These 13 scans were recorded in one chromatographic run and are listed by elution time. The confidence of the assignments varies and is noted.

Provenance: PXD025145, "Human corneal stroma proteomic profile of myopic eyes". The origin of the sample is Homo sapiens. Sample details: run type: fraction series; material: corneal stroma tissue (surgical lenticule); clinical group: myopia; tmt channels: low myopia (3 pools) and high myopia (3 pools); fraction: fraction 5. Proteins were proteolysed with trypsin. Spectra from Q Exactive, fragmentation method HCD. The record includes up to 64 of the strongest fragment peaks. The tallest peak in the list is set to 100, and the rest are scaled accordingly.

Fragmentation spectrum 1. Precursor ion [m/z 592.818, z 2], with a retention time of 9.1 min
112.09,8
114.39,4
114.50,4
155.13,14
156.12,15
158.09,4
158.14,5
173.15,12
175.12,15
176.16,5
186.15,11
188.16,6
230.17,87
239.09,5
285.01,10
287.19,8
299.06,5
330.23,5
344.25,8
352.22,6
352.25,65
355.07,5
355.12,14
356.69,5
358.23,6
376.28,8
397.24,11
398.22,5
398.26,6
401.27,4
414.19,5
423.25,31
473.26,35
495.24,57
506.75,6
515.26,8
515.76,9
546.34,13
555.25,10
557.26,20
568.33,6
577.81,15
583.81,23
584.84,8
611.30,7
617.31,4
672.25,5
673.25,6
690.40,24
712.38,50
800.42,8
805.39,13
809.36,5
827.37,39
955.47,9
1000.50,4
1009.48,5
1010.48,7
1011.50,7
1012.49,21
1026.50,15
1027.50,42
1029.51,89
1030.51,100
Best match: not identified
Neutral mass: 1183.621 Da

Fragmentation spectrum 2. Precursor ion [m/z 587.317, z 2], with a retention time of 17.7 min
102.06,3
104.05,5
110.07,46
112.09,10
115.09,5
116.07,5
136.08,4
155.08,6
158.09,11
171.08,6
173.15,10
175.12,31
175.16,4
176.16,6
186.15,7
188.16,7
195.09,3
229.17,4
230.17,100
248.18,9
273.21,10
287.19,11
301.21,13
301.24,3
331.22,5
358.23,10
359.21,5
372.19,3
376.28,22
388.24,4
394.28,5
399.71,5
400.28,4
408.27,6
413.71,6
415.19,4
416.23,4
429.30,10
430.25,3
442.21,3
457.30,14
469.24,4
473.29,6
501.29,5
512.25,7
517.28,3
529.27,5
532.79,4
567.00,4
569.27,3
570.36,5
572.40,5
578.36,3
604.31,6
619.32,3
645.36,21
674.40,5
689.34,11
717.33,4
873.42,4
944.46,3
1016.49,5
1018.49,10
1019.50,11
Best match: [TMT6plex]-AGVMGPP[Oxidation]GSR (possible, 60%)
Neutral mass: 1172.619 Da
Peaks accounted for: 175.12 (y1), 529.27 (y5), 717.33 (y7), 873.42 (y9), 301.21 (b1), 358.23 (b2), 457.30 (b3), 645.36 (b5), 158.09 (y1-NH3), 415.19 (y4-NH3), 512.25 (y5-NH3), 569.27 (y6-NH3), 273.21 (a1), 429.30 (a3), 104.05 (imm(M)), 112.09 (imm(R-NH3)), 230.17 (whole tag)

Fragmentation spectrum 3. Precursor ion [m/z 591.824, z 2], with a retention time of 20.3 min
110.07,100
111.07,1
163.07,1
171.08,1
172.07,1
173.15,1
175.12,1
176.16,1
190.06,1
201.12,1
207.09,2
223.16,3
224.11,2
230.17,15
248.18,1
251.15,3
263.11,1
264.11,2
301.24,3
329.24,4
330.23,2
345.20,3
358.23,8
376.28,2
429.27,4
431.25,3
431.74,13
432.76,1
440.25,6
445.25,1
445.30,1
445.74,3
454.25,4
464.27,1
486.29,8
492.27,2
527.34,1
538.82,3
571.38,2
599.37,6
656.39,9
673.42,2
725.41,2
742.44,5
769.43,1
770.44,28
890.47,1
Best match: [TMT6plex]-QAGLGNHLSG (confident, 99%)
Backbone bonds with an ion: 8 of 9 | From protein: Transforming growth factor-beta-induced protein ig-h3 (TGFBI, Q15582) | Position in protein: 397-406 | Neutral mass: 1181.633 Da | Cleavage: one end was not made by the enzyme
Peaks accounted for: 163.07 (y2), 358.23 (b1), 429.27 (b2), 486.29 (b3), 599.37 (b4), 656.39 (b5), 770.44 (b6), 454.25 (b7 2+), 890.47 (b7-NH3), 445.25 (b7-H2O 2+), 445.74 (b7-NH3 2+), 330.23 (a1), 571.38 (a4), 742.44 (a6), 172.07 (int(GN)), 201.12 (int(LS)), 223.16 (int(HL-CO)), 251.15 (int(HL)), 110.07 (imm(H)), 230.17 (whole tag)

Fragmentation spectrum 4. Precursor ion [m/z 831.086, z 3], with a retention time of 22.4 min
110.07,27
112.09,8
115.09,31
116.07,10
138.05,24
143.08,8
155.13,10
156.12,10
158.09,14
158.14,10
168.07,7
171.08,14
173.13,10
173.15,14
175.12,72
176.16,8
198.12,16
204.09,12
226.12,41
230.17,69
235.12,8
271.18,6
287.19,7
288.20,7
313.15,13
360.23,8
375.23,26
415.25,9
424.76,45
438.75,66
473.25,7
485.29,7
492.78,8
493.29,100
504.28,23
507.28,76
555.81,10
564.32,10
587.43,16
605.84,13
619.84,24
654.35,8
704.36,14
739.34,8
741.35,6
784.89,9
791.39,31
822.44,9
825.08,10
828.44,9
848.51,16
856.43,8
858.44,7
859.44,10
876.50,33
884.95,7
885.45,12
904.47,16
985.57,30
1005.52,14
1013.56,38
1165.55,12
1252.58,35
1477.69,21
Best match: [TMT6plex]-K[TMT6plex]C[Carbamidomethyl]EHPQSC[Carbamidomethyl]TLSAEESIR as its M+1 isotope (confident, 99%)
Backbone bonds with an ion: 14 of 16 | From protein: Integrin beta-like protein 1 (ITGBL1, O95965) | Position in protein: 309-325 | Neutral mass: 2490.236 Da (M+1 peak)
Peaks accounted for: 175.12 (y1), 288.20 (y2), 375.23 (y3), 504.28 (y4), 704.36 (y6), 791.39 (y7), 904.47 (y8), 1005.52 (y9), 1165.55 (y10), 1252.58 (y11), 1477.69 (y13), 587.43 (b1), 876.50 (b3), 438.75 (b3 2+), 1013.56 (b4), 507.28 (b4 2+), 555.81 (b5 2+), 619.84 (b6 2+), 158.09 (y1-NH3), 271.18 (y2-NH3), 654.35 (b7-H2O 2+), 784.89 (b9-H2O 2+), 884.95 (b11-H2O 2+), 848.51 (a3), 985.57 (a4), 825.08 (parent-NH3 3+), 198.12 (int(PQ-CO)), 226.12 (int(PQ)), 235.12 (int(HP)), 313.15 (int(PQS)), 110.07 (imm(H)), 112.09 (imm(R-NH3)), 230.17 (whole tag), 885.45 (b11-H2O 2+ M+1)

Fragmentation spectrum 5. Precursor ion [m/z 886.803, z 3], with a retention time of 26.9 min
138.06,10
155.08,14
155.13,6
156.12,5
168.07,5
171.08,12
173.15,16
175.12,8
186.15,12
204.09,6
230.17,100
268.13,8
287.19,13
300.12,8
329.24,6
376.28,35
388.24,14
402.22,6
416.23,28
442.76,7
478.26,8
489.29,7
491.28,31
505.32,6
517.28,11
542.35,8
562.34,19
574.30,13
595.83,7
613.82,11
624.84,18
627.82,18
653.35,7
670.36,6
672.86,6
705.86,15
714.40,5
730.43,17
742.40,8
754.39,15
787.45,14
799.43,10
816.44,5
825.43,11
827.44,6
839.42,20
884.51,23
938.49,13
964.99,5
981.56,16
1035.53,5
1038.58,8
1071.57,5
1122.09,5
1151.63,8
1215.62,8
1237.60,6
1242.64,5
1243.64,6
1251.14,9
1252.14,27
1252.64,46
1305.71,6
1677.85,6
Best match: [TMT6plex]-GETGPAGRP[Oxidation]GEVGPP[Oxidation]GPPGPAGEK[TMT6plex] (likely, 70%)
Neutral mass: 2657.387 Da
Peaks accounted for: 376.28 (y1), 505.32 (y2), 562.34 (y3), 730.43 (y5), 787.45 (y6), 884.51 (y7), 442.76 (y7 2+), 981.56 (y8), 491.28 (y8 2+), 1038.58 (y9), 1151.63 (y10), 624.84 (y11 2+), 1305.71 (y12), 653.35 (y12 2+), 1071.57 (y21 2+), 1122.09 (y22 2+), 287.19 (b1), 416.23 (b2), 517.28 (b3), 574.30 (b4), 742.40 (b6), 478.26 (b8 2+), 627.82 (b11 2+), 705.86 (b13 2+), 754.39 (b14 2+), 1677.85 (b16), 839.42 (b16 2+), 964.99 (b19 2+), 938.49 (b8-NH3), 1237.60 (b11-NH3), 388.24 (a2), 489.29 (a3), 714.40 (a6), 155.08 (int(GP)), 171.08 (int(P[Oxidation]G)), 268.13 (int(GPP[Oxidation])), 300.12 (int(P[Oxidation]GE)), 230.17 (whole tag)

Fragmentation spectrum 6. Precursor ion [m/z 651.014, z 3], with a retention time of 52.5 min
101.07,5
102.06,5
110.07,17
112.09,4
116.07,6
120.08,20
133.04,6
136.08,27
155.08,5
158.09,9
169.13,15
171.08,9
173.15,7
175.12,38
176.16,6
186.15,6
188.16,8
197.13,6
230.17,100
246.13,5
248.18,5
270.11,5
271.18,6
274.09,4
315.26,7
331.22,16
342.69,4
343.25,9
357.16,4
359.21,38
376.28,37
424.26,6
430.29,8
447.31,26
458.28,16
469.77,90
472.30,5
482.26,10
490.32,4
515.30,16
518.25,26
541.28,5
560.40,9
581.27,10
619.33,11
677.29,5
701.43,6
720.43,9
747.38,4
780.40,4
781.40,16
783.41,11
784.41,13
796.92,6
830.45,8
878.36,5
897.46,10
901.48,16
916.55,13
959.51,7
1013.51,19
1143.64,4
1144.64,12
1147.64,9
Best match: [TMT6plex]-EVGPTNADPVC[Carbamidomethyl]LAK[TMT6plex] plus a sodium ion in place of a proton (+21.982 Da), site not determined (probable, 90%)
From protein: Ceruloplasmin (CP, P00450) | Position in protein: 524-537 | Neutral mass: 1950.020 Da
Peaks accounted for: 376.28 (y1), 447.31 (y2), 560.40 (y3), 720.43 (y4), 916.55 (y6), 747.38 (y12 2+), 796.92 (y13 2+), 359.21 (b1), 458.28 (b2), 515.30 (b3), 331.22 (a1), 430.29 (a2), 357.16 (int(PVC[Carbamidomethyl])), 102.06 (imm(E)), 133.04 (imm(C(cam))), 230.17 (whole tag)

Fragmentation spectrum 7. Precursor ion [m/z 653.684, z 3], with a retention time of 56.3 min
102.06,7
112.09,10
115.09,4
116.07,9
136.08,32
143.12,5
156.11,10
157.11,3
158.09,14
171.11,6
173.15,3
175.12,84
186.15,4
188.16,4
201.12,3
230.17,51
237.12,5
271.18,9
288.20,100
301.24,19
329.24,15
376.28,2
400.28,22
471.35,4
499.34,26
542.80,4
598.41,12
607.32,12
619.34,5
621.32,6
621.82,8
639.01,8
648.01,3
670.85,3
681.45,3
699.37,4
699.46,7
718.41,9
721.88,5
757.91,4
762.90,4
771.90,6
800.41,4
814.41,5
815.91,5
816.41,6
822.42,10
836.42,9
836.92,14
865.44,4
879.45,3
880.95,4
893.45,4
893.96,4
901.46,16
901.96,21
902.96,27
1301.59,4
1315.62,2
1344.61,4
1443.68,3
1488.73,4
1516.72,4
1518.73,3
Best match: [TMT6plex]-VAVVTYNNEVTTEIR with a sodium ion in place of a proton (+21.982 Da) (unlocalised) (probable, 90%)
From protein: Collagen alpha-3(VI) chain (COL6A3, P12111) | Position in protein: 2445-2459 | Neutral mass: 1958.030 Da
Peaks accounted for: 175.12 (y1), 288.20 (y2), 619.34 (y5), 718.41 (y6), 815.91 (y14 2+), 329.24 (b1), 400.28 (b2), 499.34 (b3), 598.41 (b4), 699.46 (b5), 157.11 (y1-H2O), 158.09 (y1-NH3), 271.18 (y2-NH3), 1344.61 (y11-NH3), 1443.68 (y12-NH3), 681.45 (b5-H2O), 301.24 (a1), 471.35 (a3), 648.01 (parent-NH3 3+), 143.12 (int(AV-CO)), 171.11 (int(AV)), 201.12 (int(VT)), 102.06 (imm(E)), 112.09 (imm(R-NH3)), 136.08 (imm(Y)), 230.17 (whole tag), 816.41 (y14 2+ M+1)

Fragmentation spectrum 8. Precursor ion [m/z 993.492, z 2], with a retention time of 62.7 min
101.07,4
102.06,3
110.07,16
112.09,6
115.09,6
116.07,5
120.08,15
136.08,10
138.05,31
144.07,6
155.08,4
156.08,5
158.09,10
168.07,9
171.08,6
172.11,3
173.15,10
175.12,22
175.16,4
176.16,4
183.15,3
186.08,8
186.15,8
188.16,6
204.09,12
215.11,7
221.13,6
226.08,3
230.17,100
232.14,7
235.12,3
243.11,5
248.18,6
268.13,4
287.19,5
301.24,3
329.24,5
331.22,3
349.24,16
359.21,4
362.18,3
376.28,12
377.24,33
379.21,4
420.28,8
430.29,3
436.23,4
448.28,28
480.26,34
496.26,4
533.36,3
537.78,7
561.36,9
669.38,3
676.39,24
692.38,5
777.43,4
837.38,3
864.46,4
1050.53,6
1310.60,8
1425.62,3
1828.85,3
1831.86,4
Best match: [TMT6plex]-FALDTSEGVNQDTFGR (confident, 99%)
Backbone bonds with an ion: 12 of 15 | From protein: Collagen alpha-3(VI) chain (COL6A3, P12111) | Position in protein: 2405-2420 | Neutral mass: 1984.969 Da | Cleavage: one end was not made by the enzyme
Peaks accounted for: 175.12 (y1), 232.14 (y2), 379.21 (y3), 480.26 (y4), 837.38 (y7), 1310.60 (y12), 1425.62 (y13), 377.24 (b1), 448.28 (b2), 561.36 (b3), 676.39 (b4), 777.43 (b5), 864.46 (b6), 1050.53 (b8), 158.09 (y1-NH3), 215.11 (y2-NH3), 362.18 (y3-NH3), 349.24 (a1), 420.28 (a2), 533.36 (a3), 243.11 (int(NQ)), 101.07 (imm(Q)), 102.06 (imm(E)), 112.09 (imm(R-NH3)), 120.08 (imm(F)), 230.17 (whole tag)

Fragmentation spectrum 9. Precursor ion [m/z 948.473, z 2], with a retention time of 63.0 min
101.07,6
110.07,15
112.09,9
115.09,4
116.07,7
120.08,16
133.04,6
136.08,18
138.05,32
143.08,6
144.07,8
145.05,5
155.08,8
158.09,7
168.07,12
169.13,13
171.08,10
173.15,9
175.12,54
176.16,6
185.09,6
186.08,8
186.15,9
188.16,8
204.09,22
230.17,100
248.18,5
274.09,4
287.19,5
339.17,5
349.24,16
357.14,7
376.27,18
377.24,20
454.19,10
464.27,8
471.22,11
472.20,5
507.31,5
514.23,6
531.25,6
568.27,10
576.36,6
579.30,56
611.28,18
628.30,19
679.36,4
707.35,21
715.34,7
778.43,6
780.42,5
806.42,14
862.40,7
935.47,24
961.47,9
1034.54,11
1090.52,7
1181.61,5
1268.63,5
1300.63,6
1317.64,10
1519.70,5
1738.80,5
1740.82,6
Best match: [TMT6plex]-FSDQVEVFSPPGSDR (confident, 99%)
Backbone bonds with an ion: 11 of 14 | From protein: Collagen alpha-2(VI) chain (COL6A2, P12110) | Position in protein: 101-115 | Neutral mass: 1894.931 Da | Cleavage: one end was not made by the enzyme
Peaks accounted for: 175.12 (y1), 531.25 (y5), 628.30 (y6), 715.34 (y7), 862.40 (y8), 961.47 (y9), 1090.52 (y10), 1317.64 (y12), 1519.70 (y14), 377.24 (b1), 464.27 (b2), 579.30 (b3), 707.35 (b4), 806.42 (b5), 935.47 (b6), 1034.54 (b7), 1181.61 (b8), 1268.63 (b9), 158.09 (y1-NH3), 514.23 (y5-NH3), 611.28 (y6-NH3), 1300.63 (y12-NH3), 349.24 (a1), 679.36 (a4), 778.43 (a5), 155.08 (int(PG)), 185.09 (int(SP)), 339.17 (int(SPPG)), 357.14 (int(PGSD)), 454.19 (int(PPGSD)), 472.20 (int(DQVE)), 101.07 (imm(Q)), 112.09 (imm(R-NH3)), 120.08 (imm(F)), 230.17 (whole tag)

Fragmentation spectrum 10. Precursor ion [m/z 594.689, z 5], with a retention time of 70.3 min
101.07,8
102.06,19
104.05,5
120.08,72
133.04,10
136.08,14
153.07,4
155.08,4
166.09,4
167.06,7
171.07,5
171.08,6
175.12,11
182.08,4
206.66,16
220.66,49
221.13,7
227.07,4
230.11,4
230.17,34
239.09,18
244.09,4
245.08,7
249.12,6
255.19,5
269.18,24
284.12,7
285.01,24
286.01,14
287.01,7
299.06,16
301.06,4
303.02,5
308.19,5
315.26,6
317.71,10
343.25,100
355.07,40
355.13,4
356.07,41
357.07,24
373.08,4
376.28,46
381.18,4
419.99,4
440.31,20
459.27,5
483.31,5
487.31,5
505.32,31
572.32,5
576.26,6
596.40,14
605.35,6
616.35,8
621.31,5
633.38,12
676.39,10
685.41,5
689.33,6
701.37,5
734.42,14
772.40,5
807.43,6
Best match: [TMT6plex]-LPPPPGEC[Carbamidomethyl]TFEQDEC[Carbamidomethyl]TFTQEK[TMT6plex] as its M+1 isotope (probable, 90%)
Backbone bonds with an ion: 6 of 20 | From protein: MAM domain-containing protein 2 (MAMDC2, Q7Z304) | Position in protein: 502-522 | Neutral mass: 2968.409 Da (M+1 peak)
Peaks accounted for: 376.28 (y1), 505.32 (y2), 633.38 (y3), 734.42 (y4), 343.25 (b1), 440.31 (b2), 487.31 (y2-H2O), 616.35 (y3-NH3), 308.19 (y3-H2O 2+), 315.26 (a1), 284.12 (int(PGE)), 381.18 (int(PPGE)), 101.07 (imm(Q)), 102.06 (imm(E)), 120.08 (imm(F)), 133.04 (imm(C(cam))), 230.17 (whole tag)

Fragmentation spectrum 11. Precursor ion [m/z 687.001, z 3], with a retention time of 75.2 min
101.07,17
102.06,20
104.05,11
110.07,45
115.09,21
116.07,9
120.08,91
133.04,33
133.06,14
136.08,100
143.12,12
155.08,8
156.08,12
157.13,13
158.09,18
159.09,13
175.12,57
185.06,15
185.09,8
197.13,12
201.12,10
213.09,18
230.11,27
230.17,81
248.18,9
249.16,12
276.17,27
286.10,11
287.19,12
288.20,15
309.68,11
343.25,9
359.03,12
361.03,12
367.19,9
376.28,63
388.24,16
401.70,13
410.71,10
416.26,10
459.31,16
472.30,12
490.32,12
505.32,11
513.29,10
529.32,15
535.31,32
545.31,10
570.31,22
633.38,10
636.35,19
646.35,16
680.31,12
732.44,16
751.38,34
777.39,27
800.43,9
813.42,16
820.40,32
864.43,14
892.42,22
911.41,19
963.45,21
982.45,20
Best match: [TMT6plex]-GTFTDC[Carbamidomethyl]ALAN[Deamidated]MTEQIR as its M+1 isotope (probable, 90%)
Backbone bonds with an ion: 15 of 15 | From protein: Collagen alpha-2(VI) chain (COL6A2, P12110) | Position in protein: 131-146 | Neutral mass: 2057.981 Da (M+1 peak)
Peaks accounted for: 175.12 (y1), 288.20 (y2), 416.26 (y3), 545.31 (y4), 646.35 (y5), 777.39 (y6), 892.42 (y7), 963.45 (y8), 287.19 (b1), 388.24 (b2), 535.31 (b3), 636.35 (b4), 751.38 (b5), 911.41 (b6), 982.45 (b7), 158.09 (y1-NH3), 101.07 (imm(Q)), 102.06 (imm(E)), 104.05 (imm(M)), 120.08 (imm(F)), 133.04 (imm(C(cam))), 230.17 (whole tag)

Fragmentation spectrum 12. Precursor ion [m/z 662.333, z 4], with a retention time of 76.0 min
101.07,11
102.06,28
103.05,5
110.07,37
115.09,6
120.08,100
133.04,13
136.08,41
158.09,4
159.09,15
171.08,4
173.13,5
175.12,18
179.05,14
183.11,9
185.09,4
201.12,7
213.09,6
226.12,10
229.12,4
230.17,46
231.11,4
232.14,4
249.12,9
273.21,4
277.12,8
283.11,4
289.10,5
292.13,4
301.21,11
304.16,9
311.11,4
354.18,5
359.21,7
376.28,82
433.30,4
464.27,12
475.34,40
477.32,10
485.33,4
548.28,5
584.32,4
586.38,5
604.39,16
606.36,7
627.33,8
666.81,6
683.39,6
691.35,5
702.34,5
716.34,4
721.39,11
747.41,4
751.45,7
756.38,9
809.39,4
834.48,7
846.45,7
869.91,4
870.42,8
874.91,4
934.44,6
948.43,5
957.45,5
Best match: [TMT6plex]-AYYENSPQQVFSTEFEVK[TMT6plex] + a sodium ion in place of a proton (+21.982 Da) (site open) (probable, 90%)
From protein: Complement C3 (C3, P01024) | Position in protein: 208-225 | Neutral mass: 2645.303 Da
Peaks accounted for: 376.28 (y1), 475.34 (y2), 604.39 (y3), 751.45 (y4), 301.21 (b1), 464.27 (b2), 627.33 (b3), 756.38 (b4), 870.42 (b5), 957.45 (b6), 586.38 (y3-H2O), 273.21 (a1), 185.09 (int(SP)), 201.12 (int(EV-CO)), 226.12 (int(PQ)), 229.12 (int(EV)), 249.12 (int(FE-CO)), 277.12 (int(FE)), 354.18 (int(PQQ)), 101.07 (imm(Q)), 102.06 (imm(E)), 120.08 (imm(F)), 136.08 (imm(Y)), 230.17 (whole tag)

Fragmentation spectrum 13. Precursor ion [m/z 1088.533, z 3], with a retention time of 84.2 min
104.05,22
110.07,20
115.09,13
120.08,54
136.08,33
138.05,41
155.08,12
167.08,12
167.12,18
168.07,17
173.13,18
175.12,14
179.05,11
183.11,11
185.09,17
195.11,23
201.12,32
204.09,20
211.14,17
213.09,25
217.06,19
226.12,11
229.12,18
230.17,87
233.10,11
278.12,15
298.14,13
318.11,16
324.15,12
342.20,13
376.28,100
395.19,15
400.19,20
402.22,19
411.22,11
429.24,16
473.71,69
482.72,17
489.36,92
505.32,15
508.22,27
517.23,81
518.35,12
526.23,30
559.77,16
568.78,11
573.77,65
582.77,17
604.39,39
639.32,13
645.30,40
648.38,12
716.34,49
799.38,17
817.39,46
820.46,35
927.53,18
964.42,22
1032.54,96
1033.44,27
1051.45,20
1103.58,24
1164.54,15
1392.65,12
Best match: [TMT6plex]-GDQDATM[Oxidation]SILDISMMTGFAPDTDDLK[TMT6plex] as its M+1 isotope (probable, 90%)
Backbone bonds with an ion: 14 of 25 | From protein: Complement C3 (C3, P01024) | Position in protein: 1394-1419 | Neutral mass: 3262.577 Da (M+1 peak)
Peaks accounted for: 376.28 (y1), 489.36 (y2), 604.39 (y3), 820.46 (y5), 1032.54 (y7), 1103.58 (y8), 402.22 (b2), 645.30 (b4), 716.34 (b5), 817.39 (b6), 964.42 (b7), 1051.45 (b8), 1164.54 (b9), 1392.65 (b11), 799.38 (b6-H2O), 1033.44 (b8-H2O), 173.13 (int(SI-CO)), 183.11 (int(SI-H2O)), 185.09 (int(PD-CO)), 201.12 (int(SI)), 213.09 (int(PD)), 229.12 (int(LD)), 233.10 (int(MT)), 342.20 (int(ILD)), 429.24 (int(SILD)), 104.05 (imm(M)), 120.08 (imm(F)), 230.17 (whole tag)